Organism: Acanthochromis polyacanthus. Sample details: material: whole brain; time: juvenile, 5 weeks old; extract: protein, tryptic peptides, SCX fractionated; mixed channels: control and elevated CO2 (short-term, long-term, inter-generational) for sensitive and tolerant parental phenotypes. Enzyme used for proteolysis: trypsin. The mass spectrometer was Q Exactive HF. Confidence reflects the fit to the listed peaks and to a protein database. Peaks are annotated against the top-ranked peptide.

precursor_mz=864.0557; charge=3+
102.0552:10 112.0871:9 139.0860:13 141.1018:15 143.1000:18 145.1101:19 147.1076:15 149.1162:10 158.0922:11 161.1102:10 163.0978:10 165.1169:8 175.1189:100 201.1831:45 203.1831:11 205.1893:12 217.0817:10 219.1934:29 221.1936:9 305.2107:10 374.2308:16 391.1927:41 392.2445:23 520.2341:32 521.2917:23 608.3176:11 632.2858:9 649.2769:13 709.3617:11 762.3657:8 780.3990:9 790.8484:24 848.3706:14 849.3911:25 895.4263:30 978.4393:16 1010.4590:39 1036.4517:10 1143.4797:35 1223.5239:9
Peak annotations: [(175.12, "y1 +R"), (391.19, "y3 +SE"), (520.23, "y4 +E"), (649.28, "y5 +E"), (762.37, "y6 +L"), (849.39, "y7 +S"), (978.44, "y8 +E"), (632.29, "y10(2+) +ER"), (790.85, "y13(2+) +STE"), (848.37, "y14(2+) +D"), (392.24, "b1 +(itraq8)-S"), (521.29, "b2 +E"), (608.32, "b3 +S"), (709.36, "b4 +T"), (780.40, "b5 +A"), (895.43, "b6 +D"), (1010.46, "b7 +D"), (158.09, "y1-17"), (217.08, "internal-ES"), (102.06, "imm. E"), (112.09, "imm. R-17"), (305.21, "cleaved tag")]
Candidates:
#1 (itraq8)-SESTADDSTEERESLEESER [99%]
Mods: an iTRAQ 8-plex tag on the N-terminus | Calculated monoisotopic mass: 2589.1469 Da | Error: -0.6 ppm | Intensity explained: 62% | Backbone bonds with an ion: 15 of 19 | Source protein: Nuclear receptor interacting protein 2 (A0A3Q1GCD8) | Residues: 99-118 | Order taken from the database: S8-E10, E11-R12, S18-E19